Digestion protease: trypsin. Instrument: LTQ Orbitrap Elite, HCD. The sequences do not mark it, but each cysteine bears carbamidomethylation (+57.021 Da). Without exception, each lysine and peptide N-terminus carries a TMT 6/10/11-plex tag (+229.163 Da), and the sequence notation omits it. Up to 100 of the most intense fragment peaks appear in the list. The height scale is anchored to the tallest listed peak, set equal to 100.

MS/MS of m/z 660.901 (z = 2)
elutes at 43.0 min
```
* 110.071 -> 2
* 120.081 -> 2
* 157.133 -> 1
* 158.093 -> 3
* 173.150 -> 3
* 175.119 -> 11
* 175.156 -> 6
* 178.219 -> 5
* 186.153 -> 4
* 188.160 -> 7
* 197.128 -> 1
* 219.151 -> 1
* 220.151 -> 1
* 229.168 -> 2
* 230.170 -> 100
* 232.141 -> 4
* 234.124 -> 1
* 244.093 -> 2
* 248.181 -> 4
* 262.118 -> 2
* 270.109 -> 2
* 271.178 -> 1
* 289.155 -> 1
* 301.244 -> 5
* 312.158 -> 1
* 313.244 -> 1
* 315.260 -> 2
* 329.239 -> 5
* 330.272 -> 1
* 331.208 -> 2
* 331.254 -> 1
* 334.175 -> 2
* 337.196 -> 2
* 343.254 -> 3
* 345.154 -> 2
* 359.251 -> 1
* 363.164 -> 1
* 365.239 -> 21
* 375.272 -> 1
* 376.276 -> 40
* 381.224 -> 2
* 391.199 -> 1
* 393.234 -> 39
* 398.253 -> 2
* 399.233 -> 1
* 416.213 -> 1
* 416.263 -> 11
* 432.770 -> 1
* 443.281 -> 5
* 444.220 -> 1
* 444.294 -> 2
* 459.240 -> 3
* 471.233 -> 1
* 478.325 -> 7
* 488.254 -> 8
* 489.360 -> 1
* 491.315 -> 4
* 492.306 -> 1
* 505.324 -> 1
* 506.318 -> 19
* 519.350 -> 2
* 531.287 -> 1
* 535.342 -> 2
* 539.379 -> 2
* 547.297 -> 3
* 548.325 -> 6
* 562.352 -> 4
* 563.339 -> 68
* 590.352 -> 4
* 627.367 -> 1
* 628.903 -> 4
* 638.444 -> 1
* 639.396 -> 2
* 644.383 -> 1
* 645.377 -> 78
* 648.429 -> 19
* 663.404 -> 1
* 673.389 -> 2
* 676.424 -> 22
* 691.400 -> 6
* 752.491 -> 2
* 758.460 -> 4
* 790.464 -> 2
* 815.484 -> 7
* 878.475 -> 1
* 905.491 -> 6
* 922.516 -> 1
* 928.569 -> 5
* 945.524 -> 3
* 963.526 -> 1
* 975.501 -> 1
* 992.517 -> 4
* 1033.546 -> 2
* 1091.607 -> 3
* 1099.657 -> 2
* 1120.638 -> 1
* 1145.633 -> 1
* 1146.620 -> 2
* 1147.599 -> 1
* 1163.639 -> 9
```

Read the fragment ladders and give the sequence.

Given a precursor m/z of 660.901 and a charge of 2+, the neutral mass equals 1319.787 Da.

Beginning at water plus a proton (19.018), read the y ions from the C-terminus:
y1 376.276: +357.258 = K(+229.16)
y3 548.325: +172.049 = a gap, perhaps D + G
y4 645.377: +97.052 = P
y5 758.460: +113.083 = L/I
y6 815.484: +57.024 = G
y7 928.569: +113.085 = L/I
From the final y ion to the whole peptide (MH+): 392.23 = Y with the terminal +229.16

b series, N-terminal end first, starting from the mass of a proton (1.007):
b1 393.234: +392.227 = Y with the terminal +229.16
b2 506.318: +113.084 = L/I
b3 563.339: +57.021 = G
b4 676.424: +113.085 = L/I
b? 945.524: +269.100 = a gap that this step does not resolve
The last b ion falls 357.26 short of MH+ minus water, which corresponds to K(+229.16)

Together the steps give YLGLP[172.049]K, with each open stretch written as its mass. Leu and Ile weigh the same, so both are written L.

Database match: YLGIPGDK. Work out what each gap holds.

172.049: GD, 172.048 by calculation
The whole peptide comes to 1319.785 Da, against 1319.787 measured.

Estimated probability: 0.99
Peaks accounted for: 230.170 -> whole tag, 270.109 -> internal PGD, 359.251 -> y1-NH3, 365.239 -> a1, 376.276 -> y1, 393.234 -> b1, 478.325 -> a2, 506.318 -> b2, 535.342 -> a3, 548.325 -> y3, 563.339 -> b3, 627.367 -> y4-H2O, 645.377 -> y4, 648.429 -> a4, 676.424 -> b4, 758.460 -> y5, 815.484 -> y6, 928.569 -> y7, 945.524 -> b7
Apparently also in the isolation window: VNFTVDQIR/2 at m/z 660.88, with 175.119 -> y1, 416.263 -> y3, 443.281 -> b2, 531.287 -> y4, 590.352 -> b3, 691.400 -> b4, 790.464 -> b5, 878.475 -> y7, 905.491 -> b6, 992.517 -> y8, 1033.546 -> b7